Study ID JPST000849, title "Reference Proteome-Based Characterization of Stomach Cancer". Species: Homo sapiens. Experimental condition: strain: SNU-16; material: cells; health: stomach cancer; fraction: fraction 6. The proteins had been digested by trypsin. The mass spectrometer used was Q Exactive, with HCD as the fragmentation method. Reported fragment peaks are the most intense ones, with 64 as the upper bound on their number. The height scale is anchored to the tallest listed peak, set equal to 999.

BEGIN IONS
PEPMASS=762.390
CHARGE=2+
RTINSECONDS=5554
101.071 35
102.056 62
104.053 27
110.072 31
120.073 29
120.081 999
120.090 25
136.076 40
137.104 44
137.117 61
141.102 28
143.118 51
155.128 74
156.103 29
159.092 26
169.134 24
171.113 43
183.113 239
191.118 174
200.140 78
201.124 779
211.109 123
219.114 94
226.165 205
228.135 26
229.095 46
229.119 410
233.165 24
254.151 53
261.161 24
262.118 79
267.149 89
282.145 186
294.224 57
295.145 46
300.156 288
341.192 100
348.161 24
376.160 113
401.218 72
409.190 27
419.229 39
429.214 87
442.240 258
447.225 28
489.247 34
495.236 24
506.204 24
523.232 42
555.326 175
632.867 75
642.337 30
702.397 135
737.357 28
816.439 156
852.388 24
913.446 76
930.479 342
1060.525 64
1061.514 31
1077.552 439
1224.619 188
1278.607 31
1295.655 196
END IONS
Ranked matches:
- EVAFFNNFLTDAK[+8.0142] (0.99)
Modifications: a heavy SILAC label on K13
Elemental formula: C65[13C]6H102N14[15N]2O21
Calculated monoisotopic mass: 1522.7547 Da
Explained intensity: 85%
Backbone bonds with an ion: 11 of 12
Taxon: Homo sapiens
Measured neutral mass: 1522.765 Da
Residues whose order the peaks leave open: E1-V2
Ion assignments:
155.128 → y(1)
226.165 → y(2)
341.192 → y(3)
442.240 → y(4)
555.326 → y(5)
702.397 → y(6)
816.439 → y(7)
930.479 → y(8)
1077.552 → y(9)
1224.619 → y(10)
1295.655 → y(11)
229.119 → b(2)
300.156 → b(3)
447.225 → b(4)
137.117 → y(1)-H2O
913.446 → y(8)-NH3
1060.525 → y(9)-NH3
211.109 → b(2)-H2O
282.145 → b(3)-H2O
429.214 → b(4)-H2O
102.056 → a(1)
201.124 → a(2)
419.229 → a(4)
143.118 → int. VA-CO
171.113 → int. VA
191.118 → int. AF-CO
219.114 → int. AF
229.095 → int. NN
233.165 → int. FL-CO
261.161 → int. FL
262.118 → int. FN
267.149 → int. FF-CO
295.145 → int. FF
376.160 → int. FNN
409.190 → int. FFN
489.247 → int. NNFL
523.232 → int. FFNN
120.081 → imm(F)